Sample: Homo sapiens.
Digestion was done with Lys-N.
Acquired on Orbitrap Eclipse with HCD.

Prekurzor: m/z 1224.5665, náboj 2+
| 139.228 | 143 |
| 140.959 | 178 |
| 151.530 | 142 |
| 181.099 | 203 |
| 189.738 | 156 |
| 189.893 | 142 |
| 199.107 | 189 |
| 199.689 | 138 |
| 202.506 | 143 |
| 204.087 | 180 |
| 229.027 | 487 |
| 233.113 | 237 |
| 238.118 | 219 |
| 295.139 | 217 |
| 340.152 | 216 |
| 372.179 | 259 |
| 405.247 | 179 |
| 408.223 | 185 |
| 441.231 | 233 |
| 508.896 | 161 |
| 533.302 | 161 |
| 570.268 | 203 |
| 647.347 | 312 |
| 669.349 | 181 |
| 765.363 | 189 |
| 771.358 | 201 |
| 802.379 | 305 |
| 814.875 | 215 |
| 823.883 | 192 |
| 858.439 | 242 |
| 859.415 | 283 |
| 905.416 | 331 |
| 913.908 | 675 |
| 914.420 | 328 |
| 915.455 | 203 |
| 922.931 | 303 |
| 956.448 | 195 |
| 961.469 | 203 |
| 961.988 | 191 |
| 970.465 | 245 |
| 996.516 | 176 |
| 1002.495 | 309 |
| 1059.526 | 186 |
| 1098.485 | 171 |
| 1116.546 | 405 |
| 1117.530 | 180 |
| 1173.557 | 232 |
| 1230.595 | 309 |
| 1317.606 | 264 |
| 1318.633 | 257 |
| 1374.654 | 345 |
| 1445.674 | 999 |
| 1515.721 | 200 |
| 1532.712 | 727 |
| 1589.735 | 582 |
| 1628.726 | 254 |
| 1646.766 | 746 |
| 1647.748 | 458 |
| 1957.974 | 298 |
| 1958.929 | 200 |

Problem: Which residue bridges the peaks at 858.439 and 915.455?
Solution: With a residue mass of 57.021, glycine (G) matches the gap of 57.016.

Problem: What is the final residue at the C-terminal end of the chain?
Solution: Aspartate, written D.

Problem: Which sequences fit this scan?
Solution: KLYQGGPGGGSGGGGSGASGGPTIEEVD
Match confidence: very strong, 99%

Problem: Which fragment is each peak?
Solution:
ion	m/z
b18	1445.67
b21	1646.77
b19	1532.71
b23-18^2	913.91
b20	1589.74
b13	1116.55
b17	1374.65
b23-17^2	914.42
b6	647.35
b11	1002.50
b15	1230.60
y7	802.38
b23^2	922.93
b24	1957.97
y8	859.42
b16	1317.61
int(IEE)	372.18
b21-18	1628.73
b24-18^2	970.47
b9	858.44
y2	233.11
int(PTIE)	441.23
b14	1173.56
b21-18^2	814.88
int(PT-18)	181.10
b10	915.46
b21^2	823.88
int(PT)	199.11
b12	1059.53
int(PTIEEV)	669.35
b3	405.25
b4	533.30